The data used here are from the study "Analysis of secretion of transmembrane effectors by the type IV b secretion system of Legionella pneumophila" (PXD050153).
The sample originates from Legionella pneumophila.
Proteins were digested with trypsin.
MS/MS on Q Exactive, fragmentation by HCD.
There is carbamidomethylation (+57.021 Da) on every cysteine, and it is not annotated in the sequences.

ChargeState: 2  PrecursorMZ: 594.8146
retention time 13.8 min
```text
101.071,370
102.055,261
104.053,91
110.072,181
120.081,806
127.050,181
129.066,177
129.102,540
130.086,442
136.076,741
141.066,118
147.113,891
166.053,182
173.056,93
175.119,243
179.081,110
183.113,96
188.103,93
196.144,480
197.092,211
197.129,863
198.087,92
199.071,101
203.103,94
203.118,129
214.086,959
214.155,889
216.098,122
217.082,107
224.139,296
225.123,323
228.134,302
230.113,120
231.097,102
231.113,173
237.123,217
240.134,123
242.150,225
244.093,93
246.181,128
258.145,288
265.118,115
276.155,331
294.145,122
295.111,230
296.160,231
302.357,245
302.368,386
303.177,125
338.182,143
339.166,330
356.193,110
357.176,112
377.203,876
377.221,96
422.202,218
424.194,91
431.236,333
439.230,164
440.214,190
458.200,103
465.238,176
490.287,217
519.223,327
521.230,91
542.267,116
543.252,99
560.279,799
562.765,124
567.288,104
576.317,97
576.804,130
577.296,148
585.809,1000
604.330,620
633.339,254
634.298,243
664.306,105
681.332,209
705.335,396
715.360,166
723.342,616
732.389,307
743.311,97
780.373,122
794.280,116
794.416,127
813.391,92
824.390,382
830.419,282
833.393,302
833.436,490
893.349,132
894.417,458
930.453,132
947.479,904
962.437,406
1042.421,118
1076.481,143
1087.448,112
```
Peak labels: a1 (101.071); E immonium (102.055); y1-H2O (129.102); y1-NH3 (130.086); y1 (147.113); a2 (214.155); b2-H2O (224.139); b2-NH3 (225.123); b2 (242.150); y2-H2O (258.145); y2 (276.155); b3-H2O (338.182); b3-NH3 (339.166); b3 (356.193); y3 (377.203); b4-H2O (439.230); b4-NH3 (440.214); internal-NTQN (458.200); y8-H2O++ (465.238); y4 (490.287); b5-H2O (567.288); parent-H2O++ (585.809); y5 (604.330); b6-H2O (681.332); y6-NH3 (715.360); y6 (732.389); b7-H2O (794.416); y7 (833.436); y8-NH3 (930.453); y8 (947.479)
Top candidate: QLNTQNITEK
How sure: 99%
Modifications: none
Formula: C49H85N15O19
Calculated mass: 1187.6146 Da
Error: +0.0 ppm
Explained intensity: 41%
Bond coverage: 8 of 9
Neutral mass: 1187.615 Da